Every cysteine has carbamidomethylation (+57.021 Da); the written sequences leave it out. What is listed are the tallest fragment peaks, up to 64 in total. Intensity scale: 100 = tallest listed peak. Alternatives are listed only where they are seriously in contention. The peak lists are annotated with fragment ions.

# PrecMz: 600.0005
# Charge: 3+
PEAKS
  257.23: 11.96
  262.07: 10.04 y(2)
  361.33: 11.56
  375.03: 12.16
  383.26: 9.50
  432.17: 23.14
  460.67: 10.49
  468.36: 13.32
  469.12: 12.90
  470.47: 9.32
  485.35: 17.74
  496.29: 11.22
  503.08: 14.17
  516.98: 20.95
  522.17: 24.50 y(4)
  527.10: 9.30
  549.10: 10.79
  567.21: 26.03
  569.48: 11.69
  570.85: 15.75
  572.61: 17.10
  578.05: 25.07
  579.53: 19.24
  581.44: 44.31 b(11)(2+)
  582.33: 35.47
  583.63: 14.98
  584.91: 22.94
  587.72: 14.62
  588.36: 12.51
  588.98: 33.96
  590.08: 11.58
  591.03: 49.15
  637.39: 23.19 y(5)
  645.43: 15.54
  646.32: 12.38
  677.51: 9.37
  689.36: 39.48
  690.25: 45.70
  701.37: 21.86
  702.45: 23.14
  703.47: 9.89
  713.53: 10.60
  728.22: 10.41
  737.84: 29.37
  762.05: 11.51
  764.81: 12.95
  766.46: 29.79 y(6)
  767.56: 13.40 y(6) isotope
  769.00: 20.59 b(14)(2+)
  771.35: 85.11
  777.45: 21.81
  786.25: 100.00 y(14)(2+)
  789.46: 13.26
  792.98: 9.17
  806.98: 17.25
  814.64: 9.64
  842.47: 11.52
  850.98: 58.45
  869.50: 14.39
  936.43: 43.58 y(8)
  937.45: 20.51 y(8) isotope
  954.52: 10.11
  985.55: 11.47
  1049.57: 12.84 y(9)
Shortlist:
1. VKEAAHLLGLEDFLSR, secure, 99%
Monoisotopic mass: 1796.9785 Da | Share of listed intensity explained: 25% | Bond coverage: 7 of 15 | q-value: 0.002 | Neutral mass: 1796.980 Da | Residues whose order the peaks leave open: V1-K2, E3-L7, G9-L10, F13-L14, S15-R16

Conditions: Experimental condition: organism: Homo sapiens; material: ancient dental calculus. Digest: trypsin. Fragment m/z values are accurate only to about 0.5.